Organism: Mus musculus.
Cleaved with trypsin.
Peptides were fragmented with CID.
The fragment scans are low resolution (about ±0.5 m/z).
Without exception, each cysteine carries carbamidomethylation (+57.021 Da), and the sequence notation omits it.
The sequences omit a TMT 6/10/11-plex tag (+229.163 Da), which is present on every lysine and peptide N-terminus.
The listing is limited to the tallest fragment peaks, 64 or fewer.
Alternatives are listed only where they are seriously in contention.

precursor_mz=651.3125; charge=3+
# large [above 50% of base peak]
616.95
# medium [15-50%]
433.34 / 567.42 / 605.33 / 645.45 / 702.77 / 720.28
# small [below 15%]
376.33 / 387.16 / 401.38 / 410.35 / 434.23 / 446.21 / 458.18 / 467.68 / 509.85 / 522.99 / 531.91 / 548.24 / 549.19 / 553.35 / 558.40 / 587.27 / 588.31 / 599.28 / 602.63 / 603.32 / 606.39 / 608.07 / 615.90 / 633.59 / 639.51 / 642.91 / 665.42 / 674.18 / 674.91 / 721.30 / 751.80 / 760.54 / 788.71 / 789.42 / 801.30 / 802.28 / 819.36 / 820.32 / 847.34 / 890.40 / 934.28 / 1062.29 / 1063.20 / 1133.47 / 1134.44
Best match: DDGQSDSQAVDGDGK
Estimated confidence: secure, 99%
Other possibilities: none found
PTMs: only the fixed ones
Molecular formula: C72[13C]8H128N20[15N]2O34
Backbone bonds with an ion: 9 of 14
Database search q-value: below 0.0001
From protein: Chromogranin-A (Chga, P26339)
Organism: Mus musculus
Observed mass: 1950.916 Da
Residues the ladder does not order: D1-D6
Interpreted peaks: y1 (376.33) | y2 (433.34) | y3 (548.24) | y4 (605.33) | y5 (720.28) | y6²⁺ (410.35) | b6 (847.34) | b7²⁺ (467.68) | b8 (1062.29) | b8²⁺ (531.91) | b9 (1133.47) | b9²⁺ (567.42) | b10²⁺ (616.95) | b11²⁺ (674.18) | b12²⁺ (702.77) | b13²⁺ (760.54) | y4-H2O (587.27) | b11-H2O²⁺ (665.42) | y2 M+1 (434.23) | y3 M+1 (549.19) | y4-H2O M+1 (588.31) | y4 M+1 (606.39) | y5 M+1 (721.30) | b8 M+1 (1063.20) | b9 M+1 (1134.44)